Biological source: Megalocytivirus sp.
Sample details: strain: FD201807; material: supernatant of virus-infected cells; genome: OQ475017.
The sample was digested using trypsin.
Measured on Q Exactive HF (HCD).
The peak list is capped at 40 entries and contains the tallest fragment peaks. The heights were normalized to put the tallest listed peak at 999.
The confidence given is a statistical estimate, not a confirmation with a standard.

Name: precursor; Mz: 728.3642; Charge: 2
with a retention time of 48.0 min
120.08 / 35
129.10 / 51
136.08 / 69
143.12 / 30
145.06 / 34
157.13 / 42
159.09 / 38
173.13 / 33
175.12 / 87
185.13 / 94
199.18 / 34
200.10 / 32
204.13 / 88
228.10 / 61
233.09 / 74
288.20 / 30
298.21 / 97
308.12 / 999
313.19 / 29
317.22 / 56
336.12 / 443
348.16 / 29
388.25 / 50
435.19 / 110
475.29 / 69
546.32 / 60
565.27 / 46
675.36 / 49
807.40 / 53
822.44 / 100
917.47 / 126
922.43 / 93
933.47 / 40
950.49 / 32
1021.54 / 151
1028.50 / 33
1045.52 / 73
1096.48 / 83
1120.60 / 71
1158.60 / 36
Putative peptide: D[Carbamidomethyl]YVAQFEASALGK (45%) or [Carbamidomethyl]-DYVAQFEASALGK (30%)
Observed mass: 1454.714 Da
Marked peaks for the leading candidate:
- 120.08: immonium F
- 129.10: y1-H2O
- 136.08: immonium Y
- 145.06: a1
- 157.13: internal-AL-CO
- 185.13: internal-AL
- 200.10: internal-AQ
- 204.13: y2
- 308.12: a2
- 317.22: y3
- 336.12: b2
- 348.16: internal-FEA
- 388.25: y4
- 435.19: b3
- 475.29: y5
- 546.32: y6
- 675.36: y7
- 822.44: y8
- 933.47: y9-NH3
- 950.49: y9
- 1021.54: y10
- 1120.60: y11